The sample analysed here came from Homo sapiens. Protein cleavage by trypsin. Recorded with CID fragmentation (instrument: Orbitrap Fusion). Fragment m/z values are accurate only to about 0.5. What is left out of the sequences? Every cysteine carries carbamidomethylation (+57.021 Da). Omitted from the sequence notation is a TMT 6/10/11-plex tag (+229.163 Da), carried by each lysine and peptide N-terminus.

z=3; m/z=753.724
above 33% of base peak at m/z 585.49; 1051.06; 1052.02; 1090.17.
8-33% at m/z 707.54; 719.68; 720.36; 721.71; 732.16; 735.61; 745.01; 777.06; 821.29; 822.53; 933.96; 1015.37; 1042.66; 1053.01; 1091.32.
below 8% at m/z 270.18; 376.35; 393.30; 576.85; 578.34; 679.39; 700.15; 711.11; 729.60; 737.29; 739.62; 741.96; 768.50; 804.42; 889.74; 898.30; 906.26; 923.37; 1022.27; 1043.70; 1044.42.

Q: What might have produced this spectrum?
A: YANENPGDFVNYNKR
Confidence in the match: 99%

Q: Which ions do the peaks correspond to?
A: 393.30: b_1, 578.34: b_3, 585.49: y_7++, 719.68: y_10++, 777.06: y_11++, 804.42: b_5-NH3, 821.29: b_5, 898.30: y_13++, 923.37: y_5, 933.96: y_14++, 1090.17: b_8, 1091.32: b_8 isotope

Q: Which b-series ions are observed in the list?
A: b1, b3, b5 and b8.

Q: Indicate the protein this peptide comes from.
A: Inactive phospholipase C-like protein 2 (PLCL2, Q9UPR0), residues 656 to 670.

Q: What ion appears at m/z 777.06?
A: m/z 777.06: y_11++, the last 11 residues (NPGDFVNYNKR), charge 2+.

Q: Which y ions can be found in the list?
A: y5, y7, y10, y11, y13 and y14.